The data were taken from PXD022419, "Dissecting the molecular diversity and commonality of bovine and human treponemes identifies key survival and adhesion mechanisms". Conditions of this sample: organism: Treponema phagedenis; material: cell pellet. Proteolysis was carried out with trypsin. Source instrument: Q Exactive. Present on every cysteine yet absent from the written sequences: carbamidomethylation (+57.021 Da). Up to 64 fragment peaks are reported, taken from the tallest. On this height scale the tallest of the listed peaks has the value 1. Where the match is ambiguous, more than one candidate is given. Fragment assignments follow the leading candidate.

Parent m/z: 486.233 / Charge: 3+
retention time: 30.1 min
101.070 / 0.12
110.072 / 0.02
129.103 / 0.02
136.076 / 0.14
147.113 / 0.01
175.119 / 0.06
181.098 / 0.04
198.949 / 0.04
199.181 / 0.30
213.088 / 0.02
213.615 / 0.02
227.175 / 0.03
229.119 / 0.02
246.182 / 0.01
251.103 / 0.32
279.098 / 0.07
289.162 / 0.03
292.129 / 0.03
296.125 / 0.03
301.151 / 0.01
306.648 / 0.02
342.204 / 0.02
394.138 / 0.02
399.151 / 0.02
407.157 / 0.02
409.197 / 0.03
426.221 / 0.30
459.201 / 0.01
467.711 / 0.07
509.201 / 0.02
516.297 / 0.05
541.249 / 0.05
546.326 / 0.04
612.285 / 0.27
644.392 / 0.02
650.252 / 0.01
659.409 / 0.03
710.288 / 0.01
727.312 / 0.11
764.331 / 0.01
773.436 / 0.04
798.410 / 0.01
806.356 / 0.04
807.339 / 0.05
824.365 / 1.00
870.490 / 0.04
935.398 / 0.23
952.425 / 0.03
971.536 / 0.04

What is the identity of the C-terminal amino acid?
Arginine, symbol R.

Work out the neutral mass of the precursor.
Neutral mass: 1455.677 Da; formula: (m/z − 1.00728) × 3.

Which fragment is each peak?
101.070: imm(Q)
110.072: imm(H)
136.076: imm(Y)
175.119: y1+
199.181: a2+
213.088: internal PD
213.615: y3++
227.175: b2+
229.119: internal ID
251.103: internal DY-CO
279.098: internal DY
289.162: y2+
292.129: internal YQ
306.648: y5++
342.204: b3+
399.151: internal PDAD
407.157: internal DYQ
409.197: y3-NH3+
426.221: y3+
467.711: y8-H2O++
541.249: y4+
612.285: y5+
650.252: internal PDADHN
710.288: y6-NH3+
727.312: y6+
806.356: y7-H2O+
807.339: y7-NH3+
824.365: y7+
935.398: y8-NH3+
952.425: y8+

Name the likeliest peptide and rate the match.
LIDYQPDADHNR (99%)

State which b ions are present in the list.
b2 and b3.

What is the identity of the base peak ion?
The peak at m/z 824.365 is assigned to y7+, which represents the last 7 residues (PDADHNR), charge 1+.

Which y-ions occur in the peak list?
y1, y2, y3, y4, y5, y6, y7 and y8.

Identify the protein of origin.
glutamate formimidoyltransferase (ftcD, A0A0B7GVZ6, Treponema phagedenis), residues 34 to 45.